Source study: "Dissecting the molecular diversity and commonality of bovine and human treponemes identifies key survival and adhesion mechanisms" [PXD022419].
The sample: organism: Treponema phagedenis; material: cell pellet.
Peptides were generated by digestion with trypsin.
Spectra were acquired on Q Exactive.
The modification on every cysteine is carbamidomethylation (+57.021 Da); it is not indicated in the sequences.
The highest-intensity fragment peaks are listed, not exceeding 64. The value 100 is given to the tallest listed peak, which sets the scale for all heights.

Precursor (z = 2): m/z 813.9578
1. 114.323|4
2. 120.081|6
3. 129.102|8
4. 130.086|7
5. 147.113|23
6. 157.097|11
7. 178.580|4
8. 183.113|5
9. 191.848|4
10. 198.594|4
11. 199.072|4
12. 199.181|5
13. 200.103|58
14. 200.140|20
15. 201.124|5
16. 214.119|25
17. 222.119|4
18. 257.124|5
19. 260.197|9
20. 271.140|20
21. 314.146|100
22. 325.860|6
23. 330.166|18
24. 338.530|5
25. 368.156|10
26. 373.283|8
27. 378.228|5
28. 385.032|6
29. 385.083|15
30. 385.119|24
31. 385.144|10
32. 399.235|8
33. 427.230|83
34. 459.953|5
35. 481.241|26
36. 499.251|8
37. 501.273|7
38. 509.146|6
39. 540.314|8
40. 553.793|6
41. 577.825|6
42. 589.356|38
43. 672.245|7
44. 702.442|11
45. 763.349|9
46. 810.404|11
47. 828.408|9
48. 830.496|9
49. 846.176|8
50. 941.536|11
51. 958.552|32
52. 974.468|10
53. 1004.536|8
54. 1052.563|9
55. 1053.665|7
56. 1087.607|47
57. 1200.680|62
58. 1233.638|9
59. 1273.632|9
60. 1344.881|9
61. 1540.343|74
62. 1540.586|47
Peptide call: (+43.01)-GVNLLEQQISEIIK, probability 0.85
Mods: carbamylation on the N-terminus
Elemental formula: C71H123N19O24
Theoretical neutral mass: 1625.8988 Da
Intensity explained: 57%
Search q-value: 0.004
Residues the ladder does not order: G1-V2, S10-E11
Matched peaks: y1-H2O+ at 129.102 | y1-NH3+ at 130.086 | y1+ at 147.113 | internal-IS-H2O at 183.113 | b2+ at 200.103 | internal-IS at 201.124 | internal-VN at 214.119 | internal-QQ at 257.124 | y2+ at 260.197 | b3+ at 314.146 | internal-ISE at 330.166 | y3+ at 373.283 | a4+ at 399.235 | b4+ at 427.230 | internal-LEQQ at 499.251 | b5+ at 540.314 | y5+ at 589.356 | y6+ at 702.442 | y7+ at 830.496 | y8-NH3+ at 941.536 | y8+ at 958.552 | y9+ at 1087.607 | y10+ at 1200.680